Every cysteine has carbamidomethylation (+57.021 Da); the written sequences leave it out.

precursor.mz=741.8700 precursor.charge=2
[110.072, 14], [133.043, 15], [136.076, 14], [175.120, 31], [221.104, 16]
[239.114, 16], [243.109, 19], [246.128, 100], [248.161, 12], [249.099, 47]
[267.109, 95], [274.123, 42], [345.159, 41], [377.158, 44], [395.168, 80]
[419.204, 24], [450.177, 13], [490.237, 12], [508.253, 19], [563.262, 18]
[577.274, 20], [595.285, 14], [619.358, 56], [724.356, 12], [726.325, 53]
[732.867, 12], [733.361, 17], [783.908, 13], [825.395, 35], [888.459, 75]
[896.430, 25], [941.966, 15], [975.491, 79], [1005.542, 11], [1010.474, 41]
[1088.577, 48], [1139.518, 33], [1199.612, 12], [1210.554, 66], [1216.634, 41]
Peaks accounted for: 267.11 = b2, 395.17 = b3, 975.49 = y9, 888.46 = y8, 619.36 = y5, 1088.58 = y10, 249.10 = b2-H2O, 377.16 = b3-H2O, 1216.63 = y11, 175.12 = y1, 577.27 = b5-H2O, 508.25 = b4, 733.36 = p-NH3^2, 239.11 = a2, 595.29 = b5, 110.07 = immonium H, 490.24 = b4-H2O, 732.87 = p-H2O^2, 1199.61 = y11-NH3
Best match: EHQISPGDFPSLR
Confidence: 90%
Alternatives: n/a
Molecular formula: C65H99N19O21 | Theoretical neutral mass: 1481.7263 Da | Error: -0.6 ppm | Matched intensity: 54% | Measured neutral mass: 1481.725 Da | Order taken from the database: E1-H2, P6-D8, F9-L12

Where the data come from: Origin (species): Homo sapiens. Recorded for this sample: strain: HMEC; material: cell line. The protease used was trypsin. Fragmentation technique: HCD.